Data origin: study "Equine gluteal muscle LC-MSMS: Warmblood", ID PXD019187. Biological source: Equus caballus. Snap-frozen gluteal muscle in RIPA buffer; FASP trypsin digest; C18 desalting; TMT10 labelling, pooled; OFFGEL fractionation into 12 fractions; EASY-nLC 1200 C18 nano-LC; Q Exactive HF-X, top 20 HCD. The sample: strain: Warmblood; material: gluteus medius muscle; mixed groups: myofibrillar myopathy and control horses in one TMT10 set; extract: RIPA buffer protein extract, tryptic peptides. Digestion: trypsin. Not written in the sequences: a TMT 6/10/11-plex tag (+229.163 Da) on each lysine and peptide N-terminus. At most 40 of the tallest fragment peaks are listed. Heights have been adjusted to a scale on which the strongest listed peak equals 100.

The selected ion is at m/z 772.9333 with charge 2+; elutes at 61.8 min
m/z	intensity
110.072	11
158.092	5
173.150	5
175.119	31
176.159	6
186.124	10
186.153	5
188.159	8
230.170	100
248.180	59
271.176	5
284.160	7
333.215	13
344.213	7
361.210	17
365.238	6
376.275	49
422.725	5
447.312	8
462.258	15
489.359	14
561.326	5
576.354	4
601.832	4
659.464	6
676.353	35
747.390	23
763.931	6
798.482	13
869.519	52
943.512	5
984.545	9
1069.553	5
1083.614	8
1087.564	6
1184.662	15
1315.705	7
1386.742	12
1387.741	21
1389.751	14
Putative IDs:
- MTVDAPVGSVALR, probability 0.99
Mods: only the fixed ones; Chemical formula: C64[13C]4H118N17[15N]O20S; Calculated mass: 1543.8595 Da; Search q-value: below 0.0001; Protein match: Regucalcin (RGN, A0A9L0TQU8); Organism: Equus caballus; Order not fixed by the main ion series: P6-V7, G8-S9, V10-L12
Fragment ions:
m/z 158.092: y1-NH3
m/z 175.119: y1
m/z 230.170: cleaved tag
m/z 271.176: y2-NH3
m/z 333.215: a1
m/z 361.210: b1
m/z 462.258: b2
m/z 561.326: b3
m/z 676.353: b4
m/z 747.390: b5
m/z 763.931: parent-H2O++
m/z 798.482: y8
m/z 869.519: y9
m/z 943.512: b7
m/z 984.545: y10
m/z 1069.553: b9-H2O
m/z 1083.614: y11
m/z 1087.564: b9
m/z 1184.662: y12